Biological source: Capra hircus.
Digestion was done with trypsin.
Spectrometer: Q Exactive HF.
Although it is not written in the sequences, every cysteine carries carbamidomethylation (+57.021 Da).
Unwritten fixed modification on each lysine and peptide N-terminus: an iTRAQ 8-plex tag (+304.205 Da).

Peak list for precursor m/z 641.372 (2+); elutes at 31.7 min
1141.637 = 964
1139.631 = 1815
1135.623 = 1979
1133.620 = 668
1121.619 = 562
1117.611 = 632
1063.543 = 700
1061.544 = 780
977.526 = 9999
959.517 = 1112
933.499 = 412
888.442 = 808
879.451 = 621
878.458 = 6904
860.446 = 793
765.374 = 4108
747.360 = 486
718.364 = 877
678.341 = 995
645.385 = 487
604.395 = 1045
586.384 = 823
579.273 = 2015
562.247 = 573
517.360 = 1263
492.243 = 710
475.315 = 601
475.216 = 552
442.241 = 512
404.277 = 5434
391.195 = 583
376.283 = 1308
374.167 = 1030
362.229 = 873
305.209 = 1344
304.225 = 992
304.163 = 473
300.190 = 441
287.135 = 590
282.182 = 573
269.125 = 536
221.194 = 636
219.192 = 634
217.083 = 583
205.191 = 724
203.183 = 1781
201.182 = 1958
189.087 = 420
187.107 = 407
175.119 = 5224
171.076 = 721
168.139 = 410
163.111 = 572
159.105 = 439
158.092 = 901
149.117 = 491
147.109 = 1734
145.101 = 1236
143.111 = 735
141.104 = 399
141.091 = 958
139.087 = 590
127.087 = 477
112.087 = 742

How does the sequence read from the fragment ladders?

The precursor sits at m/z 641.372 with charge 2+, so the neutral mass is 1280.729 Da.

y ions: C-terminus first, starting mass water plus a proton (19.018):
y1 175.119: +156.101 = R
y2 304.163: +129.044 = E
y3 391.195: +87.032 = S
y4 492.243: +101.048 = T
y5 579.273: +87.030 = S
y6 678.341: +99.068 = V
y7 765.374: +87.033 = S
y8 878.458: +113.084 = L/I
The gap from the last y ion to the whole peptide (MH+) is 403.28, which corresponds to V with the terminal +304.21

b ladder from the N-terminus, baseline proton = 1.007:
b1 404.277: +403.270 = V with the terminal +304.21
b2 517.360: +113.083 = L/I
b3 604.395: +87.035 = S

Matched peptide: VISVSTSER. Calculated mass: 1280.724 Da. The mass differences alone cannot distinguish L from I.

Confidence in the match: highly likely, 90%
Fragment assignments:
y1 175.119
y2 304.163
y3 391.195
y4 492.243
y5 579.273
y6 678.341
y7 765.374
y8 878.458
b1 404.277
b2 517.360
b3 604.395
y1-NH3 158.092
y2-NH3 287.135
y3-NH3 374.167
y4-NH3 475.216
y5-NH3 562.247
y7-H2O 747.360
y8-H2O 860.446
b3-H2O 586.384
a1 376.283
int(ST-H2O) 171.076
int(SV) 187.107
int(ST) 189.087
int(SE) 217.083
int(ISV-H2O) 282.182
int(ISV) 300.190
immonium R-NH3 112.087